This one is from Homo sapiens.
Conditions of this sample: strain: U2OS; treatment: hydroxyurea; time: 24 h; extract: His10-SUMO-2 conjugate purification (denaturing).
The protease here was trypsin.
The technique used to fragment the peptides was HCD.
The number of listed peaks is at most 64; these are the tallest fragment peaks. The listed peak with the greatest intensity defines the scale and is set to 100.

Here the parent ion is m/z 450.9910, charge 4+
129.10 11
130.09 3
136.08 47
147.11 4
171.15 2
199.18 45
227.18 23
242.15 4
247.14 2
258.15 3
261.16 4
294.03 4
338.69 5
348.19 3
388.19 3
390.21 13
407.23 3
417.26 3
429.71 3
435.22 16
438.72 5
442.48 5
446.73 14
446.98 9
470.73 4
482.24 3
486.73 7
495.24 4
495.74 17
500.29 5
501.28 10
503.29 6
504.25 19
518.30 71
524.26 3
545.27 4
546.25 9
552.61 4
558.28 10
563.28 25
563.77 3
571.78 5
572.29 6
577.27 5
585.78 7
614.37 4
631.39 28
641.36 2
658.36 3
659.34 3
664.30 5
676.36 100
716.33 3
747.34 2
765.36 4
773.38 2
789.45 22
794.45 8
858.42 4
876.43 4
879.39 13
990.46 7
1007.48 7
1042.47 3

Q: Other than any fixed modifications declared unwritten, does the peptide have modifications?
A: No, none to report.

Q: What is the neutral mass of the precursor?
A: 1799.935 Da. Working: subtract the proton mass 1.00728 from the m/z, then multiply by 4.

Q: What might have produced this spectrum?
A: KYERGSATNYITRNK (confidence 99%)

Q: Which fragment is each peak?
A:
129.10 → y1-H2O+
130.09 → y1-NH3+
136.08 → Imm-Y
147.11 → y1+
258.15 → internal TR
261.16 → y2+
388.19 → b7-NH3++
417.26 → y3+
438.72 → b8-NH3++
446.73 → parent-NH3++++
446.98 → parent-NH3++++ iso1
495.24 → b9-H2O++
495.74 → b9-NH3++
500.29 → y4-H2O+
501.28 → y4-NH3+
504.25 → b9++
518.30 → y4+
558.28 → y14+++
577.27 → b10-NH3++
585.78 → b10++
614.37 → y5-NH3+
631.39 → y5+
794.45 → y6+
876.43 → b8-NH3+
990.46 → b9-NH3+